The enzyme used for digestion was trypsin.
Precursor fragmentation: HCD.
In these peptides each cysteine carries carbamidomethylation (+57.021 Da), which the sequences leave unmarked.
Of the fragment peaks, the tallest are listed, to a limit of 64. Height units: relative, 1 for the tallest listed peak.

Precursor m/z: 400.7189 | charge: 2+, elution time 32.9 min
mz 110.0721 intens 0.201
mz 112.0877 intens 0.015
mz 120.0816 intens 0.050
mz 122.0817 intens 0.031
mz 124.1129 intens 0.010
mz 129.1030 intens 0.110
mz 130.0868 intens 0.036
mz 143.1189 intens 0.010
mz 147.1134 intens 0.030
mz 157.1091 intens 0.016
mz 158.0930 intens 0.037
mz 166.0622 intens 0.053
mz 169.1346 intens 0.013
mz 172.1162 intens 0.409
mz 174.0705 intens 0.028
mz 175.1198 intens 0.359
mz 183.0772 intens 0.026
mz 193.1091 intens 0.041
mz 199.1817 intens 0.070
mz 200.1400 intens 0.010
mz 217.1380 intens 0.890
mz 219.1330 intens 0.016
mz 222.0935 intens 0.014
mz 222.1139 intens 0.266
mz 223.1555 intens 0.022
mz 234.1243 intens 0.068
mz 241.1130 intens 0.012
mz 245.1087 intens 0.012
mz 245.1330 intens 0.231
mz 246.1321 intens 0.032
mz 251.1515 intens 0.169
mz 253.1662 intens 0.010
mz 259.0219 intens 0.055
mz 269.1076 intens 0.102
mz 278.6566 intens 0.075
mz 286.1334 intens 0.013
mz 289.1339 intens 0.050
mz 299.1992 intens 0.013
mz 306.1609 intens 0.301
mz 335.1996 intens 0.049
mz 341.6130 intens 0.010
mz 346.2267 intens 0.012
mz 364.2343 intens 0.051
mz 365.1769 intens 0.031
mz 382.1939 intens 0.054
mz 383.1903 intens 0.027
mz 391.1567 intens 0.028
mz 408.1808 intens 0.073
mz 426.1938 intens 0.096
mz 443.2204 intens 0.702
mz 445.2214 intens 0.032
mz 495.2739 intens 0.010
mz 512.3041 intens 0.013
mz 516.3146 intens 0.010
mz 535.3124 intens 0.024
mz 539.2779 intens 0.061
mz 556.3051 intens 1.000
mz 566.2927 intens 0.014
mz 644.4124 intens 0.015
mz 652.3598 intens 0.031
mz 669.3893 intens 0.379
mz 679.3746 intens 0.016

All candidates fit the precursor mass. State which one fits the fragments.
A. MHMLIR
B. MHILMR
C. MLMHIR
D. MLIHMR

D, i.e. MLIHMR.

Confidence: 0.99
Annotated peaks:
110.0721: imm(H)
112.0877: imm(R-NH3)
157.1091: y1-H2O
158.0930: y1-NH3
175.1198: y1
217.1380: a2
223.1555: int(IH-CO)
241.1130: int(HM-CO)
245.1330: b2
251.1515: int(IH)
269.1076: int(HM)
278.6566: y4^2
289.1339: y2-NH3
306.1609: y2
335.1996: y5^2
364.2343: int(LIH)
382.1939: int(IHM)
426.1938: y3-NH3
443.2204: y3
495.2739: b4
539.2779: y4-NH3
556.3051: y4
652.3598: y5-NH3
669.3893: y5